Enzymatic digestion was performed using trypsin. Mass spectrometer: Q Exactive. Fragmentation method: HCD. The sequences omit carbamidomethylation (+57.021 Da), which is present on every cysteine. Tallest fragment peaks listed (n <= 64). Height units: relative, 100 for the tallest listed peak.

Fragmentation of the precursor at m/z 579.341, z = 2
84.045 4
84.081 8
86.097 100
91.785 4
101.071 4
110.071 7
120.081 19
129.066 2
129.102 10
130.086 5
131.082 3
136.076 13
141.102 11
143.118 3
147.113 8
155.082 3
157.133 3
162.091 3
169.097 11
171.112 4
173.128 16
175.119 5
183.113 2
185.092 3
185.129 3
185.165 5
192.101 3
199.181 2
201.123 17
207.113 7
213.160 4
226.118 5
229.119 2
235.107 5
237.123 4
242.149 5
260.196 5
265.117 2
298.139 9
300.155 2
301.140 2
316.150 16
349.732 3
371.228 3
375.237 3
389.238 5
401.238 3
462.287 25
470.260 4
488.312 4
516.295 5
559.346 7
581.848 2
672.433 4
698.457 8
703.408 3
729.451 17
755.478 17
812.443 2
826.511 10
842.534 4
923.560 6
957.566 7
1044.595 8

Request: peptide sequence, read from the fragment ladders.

The neutral mass of the precursor (m/z 579.341, 2+) is 1156.667 Da.

With water plus a proton (19.018) as the starting point, the y ladder from the C-terminus reads:
y1 147.113: +128.095 = K
y2 260.196: +113.083 = L/I
y3 389.238: +129.042 = E
y4 488.312: +99.074 = V
y5 559.346: +71.034 = A
y6 672.433: +113.087 = L/I
y7 729.451: +57.018 = G
y8 842.534: +113.083 = L/I
y9 957.566: +115.032 = D
y10 1044.595: +87.029 = S
Step from the last y ion to MH+: 113.08 = L/I

b ladder as read from the N-terminus, with a proton (1.007) as the base:
b2 201.123: +200.116 = maybe L/I + S, or T + V; order not shown
b3 316.150: +115.027 = D

The peptide in the match is ISDLGLAVELK, at 1156.670 Da by calculation. Note that the steps do not separate L from I.

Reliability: 0.99
Ion assignments: immonium L/I 86.097, b_2 201.123, y_7 729.451, a_2 173.128, b_3 316.150, y_1-H2O 129.102, b_3-H2O 298.139, y_1 147.113, immonium K-NH3 84.081, y_10 1044.595, y_9 957.566, y_5 559.346, y_2 260.196, GLA internal 242.149, y_3 389.238, y_1-NH3 130.086, immonium E-H2O 84.045, y_4 488.312, y_6 672.433, y_8 842.534, LG internal 171.112, y_3-H2O 371.228, LA internal 185.129, LA-CO internal 157.133, LG-CO internal 143.118, DL internal 229.119, AVE internal 300.155, b_2-H2O 183.113
Probable co-eluting peptide: FSPAGPILSIR, 2+, precursor 579.34. Ions: y_1 175.119, b_2 235.107, y_3 375.237, y_6 698.457, y_7 755.478, y_8 826.511, y_9 923.560